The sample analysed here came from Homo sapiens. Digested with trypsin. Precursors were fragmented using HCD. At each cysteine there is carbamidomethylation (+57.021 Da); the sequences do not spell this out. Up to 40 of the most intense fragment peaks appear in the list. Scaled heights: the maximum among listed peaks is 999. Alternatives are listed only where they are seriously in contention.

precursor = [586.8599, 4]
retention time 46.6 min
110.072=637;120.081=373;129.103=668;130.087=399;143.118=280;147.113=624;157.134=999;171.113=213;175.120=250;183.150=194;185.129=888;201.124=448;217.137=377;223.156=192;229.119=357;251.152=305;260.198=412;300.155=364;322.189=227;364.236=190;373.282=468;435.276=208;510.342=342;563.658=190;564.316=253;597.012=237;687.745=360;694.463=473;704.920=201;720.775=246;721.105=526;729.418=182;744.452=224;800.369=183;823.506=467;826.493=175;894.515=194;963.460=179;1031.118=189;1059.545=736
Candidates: {"LAVEAVLRLKGSGNLEAIHIIK": 0.90}
Elemental formula: C106H186N30O29 | Calculated monoisotopic mass: 2343.4002 Da | Share of listed intensity explained: 76% | Bonds covered: 10 of 21 | From protein: T-complex protein 1 subunit beta (CCT2, P78371) | Location: 182-203 | Observed mass: 2343.410 Da | Stretches of unproven order: E4-N14, A17-I18
Annotation:
ion	m/z
y1	147.113
y2	260.198
y3	373.282
y4	510.342
y6	694.463
y7	823.506
y19++	1031.118
y19+++	687.745
y20+++	720.775
y21+++	744.452
b2	185.129
b14++	704.920
y1-H2O	129.103
y1-NH3	130.087
a2	157.134
internal AV-CO	143.118
internal AV	171.113
internal VE-CO	201.124
internal IH-CO	223.156
internal VE	229.119
internal IH	251.152
internal AVE	300.155
internal AIH	322.189
internal IHI	364.236
internal AIHI	435.276
imm H	110.072
y20+++ iso1	721.105